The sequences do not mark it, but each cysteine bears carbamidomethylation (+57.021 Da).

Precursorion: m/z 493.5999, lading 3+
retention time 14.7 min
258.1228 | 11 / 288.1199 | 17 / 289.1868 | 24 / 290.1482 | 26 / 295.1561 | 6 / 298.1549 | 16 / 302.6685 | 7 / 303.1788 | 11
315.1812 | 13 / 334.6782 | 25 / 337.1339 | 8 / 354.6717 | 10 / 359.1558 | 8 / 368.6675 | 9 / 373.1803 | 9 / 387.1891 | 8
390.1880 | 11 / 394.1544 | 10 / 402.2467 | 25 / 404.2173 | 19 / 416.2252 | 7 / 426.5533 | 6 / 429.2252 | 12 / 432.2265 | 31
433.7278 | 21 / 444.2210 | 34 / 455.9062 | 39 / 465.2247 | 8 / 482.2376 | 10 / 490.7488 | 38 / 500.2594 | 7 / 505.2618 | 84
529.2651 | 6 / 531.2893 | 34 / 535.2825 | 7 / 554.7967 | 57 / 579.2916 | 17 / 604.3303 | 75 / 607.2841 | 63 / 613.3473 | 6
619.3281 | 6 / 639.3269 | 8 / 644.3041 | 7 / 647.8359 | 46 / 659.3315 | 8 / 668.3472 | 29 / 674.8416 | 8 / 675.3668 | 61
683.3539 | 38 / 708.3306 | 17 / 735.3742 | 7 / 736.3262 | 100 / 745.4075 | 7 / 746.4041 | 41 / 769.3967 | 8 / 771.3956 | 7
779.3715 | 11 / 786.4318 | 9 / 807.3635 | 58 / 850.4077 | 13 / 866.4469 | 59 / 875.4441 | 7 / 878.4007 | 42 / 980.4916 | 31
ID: IAWKNPTHEVAGR [confident]
Chemical formula: C66H103N21O18
Explained intensity: 37%
Protein: Uncharacterized protein (MXAN_6198, Q1CZ44)
Residues: 437-449
Protein's organism: Myxococcus xanthus
Neutral mass: 1477.778 Da
Order not fixed by the main ion series: A11-R13
Peak assignments: 303.1788 is y3, 334.6782 is y6 2+, 402.2467 is y4, 429.2252 is internal WKN, 432.2265 is y11 3+, 433.7278 is y8 2+, 455.9062 is y12 3+, 482.2376 is y9-NH3 2+, 490.7488 is y9 2+, 500.2594 is internal AWKN, 531.2893 is y5, 554.7967 is y10 2+, 613.3473 is b5, 639.3269 is y11-NH3 2+, 647.8359 is y11 2+, 668.3472 is y6, 674.8416 is y12-NH3 2+, 683.3539 is y12 2+, 769.3967 is y7, 866.4469 is y8, 980.4916 is y9
Another precursor seems to contribute: TRDAYEAAVTDAAK (3+), giving 289.1868 is y3, 373.1803 is b3, 404.2173 is y4, 444.2210 is b4, 505.2618 is y5, 604.3303 is y6, 607.2841 is b5, 675.3668 is y7, 736.3262 is b6, 746.4041 is y8, 807.3635 is b7, 875.4441 is y9, 878.4007 is b8

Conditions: The sample under study is from Myxococcus xanthus DK 1622. Recorded for this sample: strain: DK1622 background; material: cells. The protease here was trypsin. Measured on Orbitrap Exploris 480 (HCD).